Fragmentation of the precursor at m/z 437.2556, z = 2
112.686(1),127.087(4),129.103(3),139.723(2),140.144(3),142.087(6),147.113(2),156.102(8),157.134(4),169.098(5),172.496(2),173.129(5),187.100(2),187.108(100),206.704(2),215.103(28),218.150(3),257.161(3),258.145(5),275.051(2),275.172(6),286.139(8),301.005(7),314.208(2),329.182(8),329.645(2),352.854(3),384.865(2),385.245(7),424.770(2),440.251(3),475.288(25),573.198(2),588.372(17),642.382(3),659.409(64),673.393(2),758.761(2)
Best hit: DVAIK(lac)QK - 75%
Neutral mass: 872.497 Da
Labelled peaks: 187.108 a2, 659.409 y5, 215.103 b2, 475.288 y3, 588.372 y4, 286.139 b3, 329.182 int(K(lac)Q), 385.245 int(AIK(lac)), 275.172 y2, 258.145 a3, 642.382 y5-NH3, 129.103 y1-H2O, 257.161 y2-H2O, 314.208 int(IK(lac)), 147.113 y1

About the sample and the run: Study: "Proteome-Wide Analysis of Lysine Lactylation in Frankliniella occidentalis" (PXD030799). Material from Frankliniella sp. BIOUG14947-G11 was analysed. Conditions of this sample: material: whole insect; extract: anti-lactyllysine immunoaffinity enrichment. The digest was prepared with trypsin. Instrument and fragmentation method: Q Exactive HF, HCD.